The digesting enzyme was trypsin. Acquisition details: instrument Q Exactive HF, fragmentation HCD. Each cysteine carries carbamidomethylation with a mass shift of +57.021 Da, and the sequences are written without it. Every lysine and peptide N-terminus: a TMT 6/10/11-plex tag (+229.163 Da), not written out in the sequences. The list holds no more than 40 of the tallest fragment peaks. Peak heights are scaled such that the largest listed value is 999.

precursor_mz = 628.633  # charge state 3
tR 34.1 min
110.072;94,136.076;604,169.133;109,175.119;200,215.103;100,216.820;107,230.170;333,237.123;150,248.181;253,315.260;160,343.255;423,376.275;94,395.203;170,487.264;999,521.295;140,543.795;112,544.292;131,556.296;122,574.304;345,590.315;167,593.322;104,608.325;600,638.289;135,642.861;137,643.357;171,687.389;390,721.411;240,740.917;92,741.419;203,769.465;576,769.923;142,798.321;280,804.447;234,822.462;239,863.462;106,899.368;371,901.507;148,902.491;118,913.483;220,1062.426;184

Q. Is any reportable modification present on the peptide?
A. No, there is none to report.

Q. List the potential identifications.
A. FGSSITYTCNEGYR
P(correct): 99%

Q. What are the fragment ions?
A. 175.119 is y1, 395.203 is y3, 638.289 is y5, 798.321 is y6, 899.368 is y7, 1062.426 is y8, 521.295 is b3, 608.325 is b4, 721.411 is b5, 822.462 is b6, 590.315 is b4-H2O, 804.447 is b6-H2O, 136.076 is Y immonium, 230.170 is intact tag

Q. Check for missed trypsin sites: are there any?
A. No.

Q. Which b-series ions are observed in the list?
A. b3, b4, b5 and b6.

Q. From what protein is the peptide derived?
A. Complement component receptor 1-like protein (Cr1l, Q63135), residues 118 to 131; the same sequence is also encoded elsewhere (other genes: 2).

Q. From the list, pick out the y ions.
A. y1, y3, y5, y6, y7 and y8.